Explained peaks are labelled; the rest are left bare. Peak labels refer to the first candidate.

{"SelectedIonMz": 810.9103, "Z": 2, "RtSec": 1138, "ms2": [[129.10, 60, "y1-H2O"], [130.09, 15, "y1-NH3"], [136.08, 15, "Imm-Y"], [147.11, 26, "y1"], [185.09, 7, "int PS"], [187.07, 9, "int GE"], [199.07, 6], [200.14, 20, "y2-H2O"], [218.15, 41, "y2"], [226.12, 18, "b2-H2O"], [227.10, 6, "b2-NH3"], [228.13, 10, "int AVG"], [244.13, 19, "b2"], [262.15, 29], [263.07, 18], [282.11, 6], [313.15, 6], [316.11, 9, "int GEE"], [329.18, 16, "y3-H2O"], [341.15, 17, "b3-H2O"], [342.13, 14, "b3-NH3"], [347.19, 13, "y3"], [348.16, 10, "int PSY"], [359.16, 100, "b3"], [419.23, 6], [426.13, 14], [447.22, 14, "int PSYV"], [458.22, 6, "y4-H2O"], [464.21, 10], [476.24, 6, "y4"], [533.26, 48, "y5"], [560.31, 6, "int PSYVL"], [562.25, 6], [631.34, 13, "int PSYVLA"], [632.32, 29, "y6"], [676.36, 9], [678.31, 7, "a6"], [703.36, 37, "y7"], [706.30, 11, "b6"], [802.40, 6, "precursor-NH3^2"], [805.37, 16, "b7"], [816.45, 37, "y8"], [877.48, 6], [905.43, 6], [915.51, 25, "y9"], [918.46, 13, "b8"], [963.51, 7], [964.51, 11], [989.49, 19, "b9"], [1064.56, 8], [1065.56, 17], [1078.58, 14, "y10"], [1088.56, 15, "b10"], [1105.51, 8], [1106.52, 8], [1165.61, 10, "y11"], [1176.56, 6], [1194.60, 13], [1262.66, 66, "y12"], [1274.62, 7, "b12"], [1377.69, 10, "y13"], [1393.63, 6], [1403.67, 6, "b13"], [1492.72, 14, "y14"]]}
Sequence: KDDPSYVLAVGEEAK, very strong, 99%
PTMs: none
Chemical formula: C71H113N17O26
Calculated monoisotopic mass: 1619.8043 Da
Error: +1.1 ppm
Matched intensity: 81%
Protein: Cell shape-determining protein MreB (mreB, A0A842YPQ8)
Residues: 54-68
Stretches of unproven order: none

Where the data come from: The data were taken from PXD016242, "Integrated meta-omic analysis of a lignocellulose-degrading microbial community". Conditions of this sample: organism: SEM1b microbial consortium (Ruminiclostridium thermocellum, Coprothermobacter proteolyticus, Methanothermobacter thermautotrophicus and others); material: cells from culture; medium: spruce cellulose medium; time: 13 h. The proteins underwent trypsin digestion. The instrument in this experiment was Q Exactive; ions were fragmented by HCD.